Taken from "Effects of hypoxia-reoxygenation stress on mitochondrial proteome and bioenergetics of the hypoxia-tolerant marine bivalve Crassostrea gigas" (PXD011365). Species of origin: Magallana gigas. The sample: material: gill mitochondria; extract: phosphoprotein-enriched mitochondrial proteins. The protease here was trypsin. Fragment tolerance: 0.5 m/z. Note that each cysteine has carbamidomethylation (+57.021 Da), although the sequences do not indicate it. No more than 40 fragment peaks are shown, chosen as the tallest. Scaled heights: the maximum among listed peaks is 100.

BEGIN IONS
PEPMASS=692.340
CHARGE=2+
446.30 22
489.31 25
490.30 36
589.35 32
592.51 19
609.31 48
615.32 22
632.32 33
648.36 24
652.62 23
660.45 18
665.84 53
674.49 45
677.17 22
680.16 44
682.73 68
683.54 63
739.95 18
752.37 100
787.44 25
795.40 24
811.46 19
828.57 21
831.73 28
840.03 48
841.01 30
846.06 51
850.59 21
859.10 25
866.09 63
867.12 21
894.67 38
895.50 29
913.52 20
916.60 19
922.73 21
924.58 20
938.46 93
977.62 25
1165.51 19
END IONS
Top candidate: SMNLWYVEVSR (near certain)
PTMs: none
Elemental formula: C62H94N16O18S
Calculated monoisotopic mass: 1382.6653 Da
Intensity explained: 28%
Backbone bonds with an ion: 5 of 10
Order not fixed by the main ion series: S1-M2, N3-L4, E8-R11
Ions assigned: 446.30 = b4; 490.30 = y4; 589.35 = y5; 615.32 = b5-NH3; 632.32 = b5; 752.37 = y6; 795.40 = b6; 938.46 = y7; 1165.51 = y9